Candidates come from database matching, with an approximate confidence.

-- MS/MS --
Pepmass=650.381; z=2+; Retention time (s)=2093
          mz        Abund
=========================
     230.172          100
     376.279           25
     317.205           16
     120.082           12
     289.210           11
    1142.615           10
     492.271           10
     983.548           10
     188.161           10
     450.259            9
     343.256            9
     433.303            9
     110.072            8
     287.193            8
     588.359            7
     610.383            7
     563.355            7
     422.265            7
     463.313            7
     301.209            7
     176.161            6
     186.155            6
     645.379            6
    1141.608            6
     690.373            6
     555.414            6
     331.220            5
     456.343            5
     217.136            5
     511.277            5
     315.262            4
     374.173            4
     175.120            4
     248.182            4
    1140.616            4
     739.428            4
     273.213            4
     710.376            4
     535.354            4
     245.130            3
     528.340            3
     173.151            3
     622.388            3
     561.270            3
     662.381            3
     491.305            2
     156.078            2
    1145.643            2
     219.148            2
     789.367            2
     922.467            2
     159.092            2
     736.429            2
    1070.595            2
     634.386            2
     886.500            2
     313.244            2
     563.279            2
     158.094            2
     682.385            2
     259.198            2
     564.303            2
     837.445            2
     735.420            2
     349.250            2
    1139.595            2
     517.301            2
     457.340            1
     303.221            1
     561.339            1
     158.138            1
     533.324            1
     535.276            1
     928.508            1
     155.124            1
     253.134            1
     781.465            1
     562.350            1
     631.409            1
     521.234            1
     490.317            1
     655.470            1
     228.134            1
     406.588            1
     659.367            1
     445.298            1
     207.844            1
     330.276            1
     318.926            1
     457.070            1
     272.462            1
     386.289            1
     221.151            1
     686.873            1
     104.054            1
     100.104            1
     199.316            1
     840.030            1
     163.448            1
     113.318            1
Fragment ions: imm(F) 120.082 | intact tag 230.172 | a1 289.210 | b1 317.205 | internal PFE 374.173 | y1 376.279 | y2-H2O 445.298 | y2 463.313 | y3 610.383 | a4 662.381 | b4 690.373 | y4 739.428 | b5 837.445 | y5 886.500 | y6 983.548
Best hit: [TMT6plex]-SPFEFSK[TMT6plex], probability 99%
Mods: a TMT 6/10/11-plex tag on the N-terminus and a TMT 6/10/11-plex tag on K7; Matched intensity: 44%; Backbone bonds with an ion: 6 of 6; Order taken from the database: none

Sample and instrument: A single TMT-labelled proteomics run of an Erwinia sample, apparently testing acquisition settings (Top10 HCD, isolation width 2, stepped collision energy 45, 60 min gradient). Digestion of the proteins employed trypsin. Note that fragmentation was by HCD.